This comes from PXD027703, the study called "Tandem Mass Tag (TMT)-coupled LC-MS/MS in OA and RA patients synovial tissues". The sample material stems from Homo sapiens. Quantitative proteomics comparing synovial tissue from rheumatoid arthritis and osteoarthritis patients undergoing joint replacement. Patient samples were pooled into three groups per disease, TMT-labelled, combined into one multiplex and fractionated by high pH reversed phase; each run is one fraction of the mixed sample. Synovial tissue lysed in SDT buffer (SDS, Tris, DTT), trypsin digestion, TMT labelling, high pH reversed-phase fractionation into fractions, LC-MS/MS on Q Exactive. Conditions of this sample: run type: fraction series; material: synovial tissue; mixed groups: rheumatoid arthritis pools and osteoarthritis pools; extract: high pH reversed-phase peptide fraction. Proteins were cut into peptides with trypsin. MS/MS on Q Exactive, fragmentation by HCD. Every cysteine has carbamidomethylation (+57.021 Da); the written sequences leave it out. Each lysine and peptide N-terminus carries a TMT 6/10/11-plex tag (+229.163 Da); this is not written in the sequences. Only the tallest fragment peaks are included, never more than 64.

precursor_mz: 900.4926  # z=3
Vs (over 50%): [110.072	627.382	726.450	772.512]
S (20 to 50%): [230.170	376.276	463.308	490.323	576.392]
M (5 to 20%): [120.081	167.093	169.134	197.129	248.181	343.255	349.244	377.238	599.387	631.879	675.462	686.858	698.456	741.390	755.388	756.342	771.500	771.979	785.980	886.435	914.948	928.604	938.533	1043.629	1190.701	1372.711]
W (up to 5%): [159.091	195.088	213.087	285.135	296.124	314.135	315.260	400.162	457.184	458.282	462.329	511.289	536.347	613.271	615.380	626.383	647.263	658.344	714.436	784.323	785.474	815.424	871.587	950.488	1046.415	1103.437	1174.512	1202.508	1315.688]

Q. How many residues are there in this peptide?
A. 20 amino acid residues.

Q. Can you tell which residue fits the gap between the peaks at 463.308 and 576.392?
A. The interval measures 113.084 and matches leucine or isoleucine (L/I), residue mass 113.084.

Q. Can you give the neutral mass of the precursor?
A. 2698.456 Da, i.e. (m/z − 1.00728) × 3.

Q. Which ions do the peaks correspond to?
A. {"772.512": "y5", "627.382": "b3", "110.072": "immonium H", "726.450": "b4", "230.170": "cleaved tag", "463.308": "y2", "490.323": "b2", "576.392": "y3", "376.276": "y1", "377.238": "b1", "599.387": "a3", "928.604": "y7", "914.948": "b14^2", "886.435": "b13^2", "1372.711": "b10", "755.388": "b11^2", "1043.629": "y8", "686.858": "b10^2", "938.533": "b6", "698.456": "a4", "120.081": "immonium F", "1190.701": "y9", "167.093": "internal GH-28", "197.129": "internal VP", "675.462": "y4", "169.134": "internal VP-28", "349.244": "a1", "457.184": "internal GHFD", "1315.688": "b9", "195.088": "internal GH", "314.135": "internal PDT", "462.329": "a2", "658.344": "b9^2", "296.124": "internal PDT-18", "647.263": "internal PDTFEG", "285.135": "internal HF", "511.289": "b7-18^2", "400.162": "internal HFD", "871.587": "y6", "213.087": "internal PD"}

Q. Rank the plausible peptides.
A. FLHVPDTFEGHFDGVPVISK - 99%

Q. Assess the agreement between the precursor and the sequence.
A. Taking 900.4914 as the calculated m/z, the error equals +1.3 ppm.

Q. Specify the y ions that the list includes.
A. y1, y2, y3, y4, y5, y6, y7, y8 and y9.

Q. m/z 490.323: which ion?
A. The peak at m/z 490.323 is b2: the first 2 residues (FL), charge 1+.

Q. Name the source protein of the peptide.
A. Inter-alpha-trypsin inhibitor heavy chain H2 (ITIH2, P19823), residues 223 to 242.